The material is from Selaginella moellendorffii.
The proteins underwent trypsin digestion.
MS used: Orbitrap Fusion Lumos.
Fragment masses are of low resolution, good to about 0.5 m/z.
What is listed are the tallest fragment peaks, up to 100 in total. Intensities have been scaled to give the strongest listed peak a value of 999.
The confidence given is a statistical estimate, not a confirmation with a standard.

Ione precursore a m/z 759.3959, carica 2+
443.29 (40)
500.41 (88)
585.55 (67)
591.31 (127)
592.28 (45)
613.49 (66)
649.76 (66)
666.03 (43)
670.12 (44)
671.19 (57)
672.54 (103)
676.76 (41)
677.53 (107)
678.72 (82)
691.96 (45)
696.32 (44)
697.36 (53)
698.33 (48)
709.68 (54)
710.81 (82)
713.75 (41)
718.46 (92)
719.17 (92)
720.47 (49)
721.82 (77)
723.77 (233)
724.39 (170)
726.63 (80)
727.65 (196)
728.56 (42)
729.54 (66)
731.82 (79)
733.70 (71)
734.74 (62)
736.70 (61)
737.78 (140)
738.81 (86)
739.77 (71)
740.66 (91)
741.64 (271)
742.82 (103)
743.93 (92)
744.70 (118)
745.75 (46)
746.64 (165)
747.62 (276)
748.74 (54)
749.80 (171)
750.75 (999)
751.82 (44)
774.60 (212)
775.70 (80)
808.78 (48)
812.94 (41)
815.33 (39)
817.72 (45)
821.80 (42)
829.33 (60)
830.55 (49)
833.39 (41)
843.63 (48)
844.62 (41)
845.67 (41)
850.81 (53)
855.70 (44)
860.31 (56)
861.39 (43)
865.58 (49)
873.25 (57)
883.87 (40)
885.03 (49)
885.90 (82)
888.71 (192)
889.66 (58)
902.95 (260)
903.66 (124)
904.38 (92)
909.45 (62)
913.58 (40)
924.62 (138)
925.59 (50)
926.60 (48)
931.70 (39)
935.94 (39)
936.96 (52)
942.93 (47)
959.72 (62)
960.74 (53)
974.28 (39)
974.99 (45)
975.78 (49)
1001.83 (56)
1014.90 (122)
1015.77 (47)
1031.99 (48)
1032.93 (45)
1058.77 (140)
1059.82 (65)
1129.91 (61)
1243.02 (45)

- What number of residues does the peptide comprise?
  13 amino acid residues.

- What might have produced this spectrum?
  QM(ox)LAGLNPLM(ox)IER - 0.99

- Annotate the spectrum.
    443.29 b4-NH3
  500.41 b5-NH3
  677.53 y5
  726.63 b7-H2O
  727.65 b7-NH3
  728.56 b7-NH3 iso1
  744.70 b7
  745.75 b7 iso1
  750.75 parent-H2O++
  774.60 y6
  775.70 y6 iso1
  888.71 y7
  889.66 y7 iso1
  1001.83 y8
  1058.77 y9
  1059.82 y9 iso1
  1129.91 y10